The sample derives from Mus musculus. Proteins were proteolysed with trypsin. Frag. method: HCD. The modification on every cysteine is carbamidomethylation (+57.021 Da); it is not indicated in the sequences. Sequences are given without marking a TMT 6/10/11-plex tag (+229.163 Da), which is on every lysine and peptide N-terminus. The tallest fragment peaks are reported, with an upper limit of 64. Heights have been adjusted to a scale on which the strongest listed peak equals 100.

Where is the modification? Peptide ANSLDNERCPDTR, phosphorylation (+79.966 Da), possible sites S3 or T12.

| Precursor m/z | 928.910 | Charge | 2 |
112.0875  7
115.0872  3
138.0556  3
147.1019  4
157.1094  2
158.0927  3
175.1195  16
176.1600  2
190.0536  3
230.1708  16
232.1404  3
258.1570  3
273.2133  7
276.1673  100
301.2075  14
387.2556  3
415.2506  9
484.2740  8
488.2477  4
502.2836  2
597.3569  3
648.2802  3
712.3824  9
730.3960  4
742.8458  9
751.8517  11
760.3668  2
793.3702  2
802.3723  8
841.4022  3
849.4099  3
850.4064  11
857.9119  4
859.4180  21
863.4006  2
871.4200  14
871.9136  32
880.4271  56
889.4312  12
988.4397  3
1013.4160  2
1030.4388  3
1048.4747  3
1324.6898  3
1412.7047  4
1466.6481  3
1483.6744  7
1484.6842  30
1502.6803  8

The site is S3: ANS(+79.97)LDNERCPDTR. A fit to y2 at 276.1673, y4 at 488.2477 and b10 at 1466.6481 is obtained with S3 and not with T12.

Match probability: 0.99
Peaks accounted for:
y1 175.12
y2 276.17
y4 488.25
y5 648.28
b1 301.21
b2 415.25
b10 1466.65
y1-H2O 157.11
y1-NH3 158.09
y2-H2O 258.16
y8-NH3 1030.44
b3-H3PO4 484.27
b4-H3PO4 597.36
b5-H3PO4 712.38
b11-H3PO4 1483.67
a1 273.21
a2 387.26
Imm-R-NH3 112.09
cleaved tag 230.17